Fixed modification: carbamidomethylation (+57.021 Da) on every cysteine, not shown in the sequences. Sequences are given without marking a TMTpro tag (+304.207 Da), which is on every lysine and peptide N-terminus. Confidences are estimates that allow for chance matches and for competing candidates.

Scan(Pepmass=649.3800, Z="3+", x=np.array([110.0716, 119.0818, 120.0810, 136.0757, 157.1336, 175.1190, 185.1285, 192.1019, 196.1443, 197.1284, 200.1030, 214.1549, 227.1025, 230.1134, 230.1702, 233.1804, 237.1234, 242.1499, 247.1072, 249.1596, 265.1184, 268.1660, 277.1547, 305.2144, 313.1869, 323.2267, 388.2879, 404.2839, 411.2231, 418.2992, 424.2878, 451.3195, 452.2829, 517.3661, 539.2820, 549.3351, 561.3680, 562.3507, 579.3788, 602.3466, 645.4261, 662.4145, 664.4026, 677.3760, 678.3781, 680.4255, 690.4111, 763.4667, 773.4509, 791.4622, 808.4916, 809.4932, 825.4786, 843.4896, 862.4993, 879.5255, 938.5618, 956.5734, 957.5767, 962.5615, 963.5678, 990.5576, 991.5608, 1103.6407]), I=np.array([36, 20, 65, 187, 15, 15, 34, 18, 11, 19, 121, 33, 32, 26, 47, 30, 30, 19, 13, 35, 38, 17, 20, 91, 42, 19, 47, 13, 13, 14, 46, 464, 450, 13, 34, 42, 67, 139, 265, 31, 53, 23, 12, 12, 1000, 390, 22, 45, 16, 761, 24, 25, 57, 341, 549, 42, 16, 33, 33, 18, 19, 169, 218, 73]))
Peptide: FPELAQIYTQK [99%]
Modifications: only the fixed ones
Elemental formula: C79[13C]14H146N16[15N]4O24
Calculated monoisotopic mass: 1945.1170 Da
Precursor error: +0.6 ppm
Share of listed intensity explained: 89%
Bond coverage: 10 of 10
Protein match: omega-amidase (NIT2, A0A9F2N8R2)
Organism: Python bivittatus
Order taken from the database: none
Explained peaks: immonium F = 120.0810 | immonium Y = 136.0757 | LA-CO internal = 157.1336 | LA internal = 185.1285 | AQ internal = 200.1030 | QI-CO internal = 214.1549 | PE internal = 227.1025 | TQ internal = 230.1134 | YT-CO internal = 237.1234 | QI internal = 242.1499 | YT-H2O internal = 247.1072 | IY-CO internal = 249.1596 | YT internal = 265.1184 | IY internal = 277.1547 | intact tag = 305.2144 | LAQ internal = 313.1869 | PELA internal = 411.2231 | a1 = 424.2878 | y1 = 451.3195 | b1 = 452.2829 | PELAQ internal = 539.2820 | b2 = 549.3351 | y2-H2O = 561.3680 | y2-NH3 = 562.3507 | y2 = 579.3788 | y3-H2O = 662.4145 | b3 = 678.3781 | y3 = 680.4255 | a4 = 763.4667 | b4-H2O = 773.4509 | b4 = 791.4622 | y4-H2O = 825.4786 | y4 = 843.4896 | b5 = 862.4993 | y5-H2O = 938.5618 | y5 = 956.5734 | y5+i = 957.5767 | a6 = 962.5615 | a6+i = 963.5678 | b6 = 990.5576 | b7 = 1103.6407

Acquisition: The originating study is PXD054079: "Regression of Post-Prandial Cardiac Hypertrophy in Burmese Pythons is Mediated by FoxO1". This one is from Python bivittatus. Conditions of this sample: material: heart ventricle tissue; mixed: pooled feeding timepoints (TMT multiplex). Protease used: trypsin. Mass spectrometer used: Q Exactive HF-X. Processing: isotope clusters collapsed and converted to charge 1; other peaks left as measured.